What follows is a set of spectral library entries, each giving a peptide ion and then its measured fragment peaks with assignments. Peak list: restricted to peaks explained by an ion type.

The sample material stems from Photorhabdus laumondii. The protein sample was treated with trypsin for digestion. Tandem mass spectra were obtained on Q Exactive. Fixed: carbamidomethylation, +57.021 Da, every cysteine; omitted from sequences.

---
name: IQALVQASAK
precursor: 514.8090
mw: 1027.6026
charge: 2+
productMz: [72.082, 84.045, 84.081, 86.097, 101.072, 129.102, 147.113, 172.108, 185.129, 200.103, 214.155, 218.150, 225.124, 228.134, 242.150, 284.197, 296.160, 305.182, 313.187, 341.219, 376.220, 412.256, 449.262, 486.267, 487.252, 504.278, 603.347, 716.431, 787.468, 898.500, 915.526]
ab: [53, 14, 11, 1000, 28, 27, 26, 16, 22, 39, 31, 21, 114, 23, 298, 15, 18, 55, 124, 11, 75, 27, 141, 19, 37, 107, 125, 111, 454, 75, 48]
ann: ["imm V", "imm Q-NH3", "imm K-NH3", "imm L/I", "imm Q", "y1-H2O+", "y1+", "internal-QA-CO", "internal-AL", "internal-QA", "a2+", "y2+", "b2-NH3+", "internal-VQ", "b2+", "internal-ALV", "b3-NH3+", "y3+", "b3+", "internal-LVQ", "y4+", "internal-QALV", "y9-H2O++", "y5-H2O+", "y5-NH3+", "y5+", "y6+", "y7+", "y8+", "y9-NH3+", "y9+"]
Reliability: 0.99